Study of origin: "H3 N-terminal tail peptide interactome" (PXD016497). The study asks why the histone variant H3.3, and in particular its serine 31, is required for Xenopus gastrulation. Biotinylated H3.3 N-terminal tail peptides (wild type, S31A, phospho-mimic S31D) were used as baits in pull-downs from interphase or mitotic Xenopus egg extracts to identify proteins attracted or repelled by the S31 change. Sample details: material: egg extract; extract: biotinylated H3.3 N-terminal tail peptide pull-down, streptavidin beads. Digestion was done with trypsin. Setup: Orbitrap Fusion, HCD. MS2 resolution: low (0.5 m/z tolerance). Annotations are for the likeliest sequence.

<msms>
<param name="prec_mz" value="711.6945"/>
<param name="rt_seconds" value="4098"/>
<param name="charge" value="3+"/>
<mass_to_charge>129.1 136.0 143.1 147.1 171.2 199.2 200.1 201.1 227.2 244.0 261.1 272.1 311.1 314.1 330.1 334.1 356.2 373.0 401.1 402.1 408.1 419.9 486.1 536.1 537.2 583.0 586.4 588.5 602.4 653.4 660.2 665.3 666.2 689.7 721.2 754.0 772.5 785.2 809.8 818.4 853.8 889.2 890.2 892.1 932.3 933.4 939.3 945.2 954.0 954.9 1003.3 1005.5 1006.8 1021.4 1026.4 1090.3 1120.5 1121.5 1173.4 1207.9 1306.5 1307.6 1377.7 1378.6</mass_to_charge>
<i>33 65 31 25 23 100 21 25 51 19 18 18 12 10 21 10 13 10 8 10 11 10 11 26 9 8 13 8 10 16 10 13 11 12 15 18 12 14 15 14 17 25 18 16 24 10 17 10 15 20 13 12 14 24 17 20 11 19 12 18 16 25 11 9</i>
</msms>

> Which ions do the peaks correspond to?
  147.1 y1 +K
  261.1 y2 +N
  408.1 y3 +F
  536.1 y4 +K
  665.3 y5 +E
  1021.4 y8 +ENI
  1120.5 y9 +V
  1306.5 y11 +GE
  1377.7 y12 +A
  689.7 y12++
  754.0 y13++ +E
  818.4 y14++ +E
  853.8 y15++ +A
  954.0 y17++ +EA
  227.2 b2 +LL
  356.2 b3 +E
  129.1 y1-H2O
  244.0 y2-NH3
  199.2 a2
  537.2 y4 M+1
  1378.6 y12 M+1

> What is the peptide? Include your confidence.
* LLEAAEEAGEVENIEKFNK - high

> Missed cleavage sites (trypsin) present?
Uncut after K16; total 1.

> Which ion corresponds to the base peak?
m/z 199.2, ion a2, the first 2 residues (LL), charge 1+, minus CO.

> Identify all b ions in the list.
b2 and b3.

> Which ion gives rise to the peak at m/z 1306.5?
m/z 1306.5 is identified as y11, representing the last 11 residues (GEVENIEKFNK), charge 1+.